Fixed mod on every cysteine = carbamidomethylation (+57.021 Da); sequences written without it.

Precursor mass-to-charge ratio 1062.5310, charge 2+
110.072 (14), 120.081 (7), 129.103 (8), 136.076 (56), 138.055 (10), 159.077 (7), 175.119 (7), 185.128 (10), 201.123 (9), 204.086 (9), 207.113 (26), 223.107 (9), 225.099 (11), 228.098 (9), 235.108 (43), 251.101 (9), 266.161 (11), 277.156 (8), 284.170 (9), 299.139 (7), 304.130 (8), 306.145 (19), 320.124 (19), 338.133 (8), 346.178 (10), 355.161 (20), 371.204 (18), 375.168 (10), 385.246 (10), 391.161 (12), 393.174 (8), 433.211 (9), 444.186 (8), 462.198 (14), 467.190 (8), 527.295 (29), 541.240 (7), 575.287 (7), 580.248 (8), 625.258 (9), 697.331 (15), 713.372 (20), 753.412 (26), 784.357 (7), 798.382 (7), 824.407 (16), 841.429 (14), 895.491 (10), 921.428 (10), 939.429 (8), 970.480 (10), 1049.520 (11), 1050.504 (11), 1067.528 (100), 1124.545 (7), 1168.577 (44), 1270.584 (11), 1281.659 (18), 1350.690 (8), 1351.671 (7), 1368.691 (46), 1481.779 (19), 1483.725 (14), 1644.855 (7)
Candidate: YAASSYLSLTPEQWKSHR 0.99
Modifications: none
Chemical formula: C96H142N26O29
Error: +1.8 ppm
Share of listed intensity explained: 70%
Bonds covered: 14 of 17
Observed mass: 2123.047 Da
Explained peaks:
1067.528 → y8
136.076 → Imm-Y
1368.691 → y11
1168.577 → y9
235.108 → b2
527.295 → y4
207.113 → a2
713.372 → y5
355.161 → int(PEQ)
306.145 → b3
1481.779 → y12
320.124 → int(SSY-H2O)
1281.659 → y10
824.407 → y6-NH3
110.072 → Imm-H
462.198 → b5-H2O
841.429 → y6
1050.504 → y8-NH3
1049.520 → y8-H2O
225.099 → int(SH)
375.168 → b4-H2O
970.480 → y7
201.123 → int(LS)
251.101 → int(SY)
223.107 → int(SY-CO)
625.258 → b6-H2O
338.133 → int(SSY)
393.174 → b4
444.186 → int(EQW)
1350.690 → y11-H2O
175.119 → y1
159.077 → int(AS)
1351.671 → y11-NH3
1644.855 → y13
541.240 → int(PEQW)

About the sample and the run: Material from Homo sapiens was analysed. Conditions of this sample: material: breast tumour tissue (FFPE) spiked with super-SILAC mix. Digestion was done with trypsin. Dissociation method: HCD.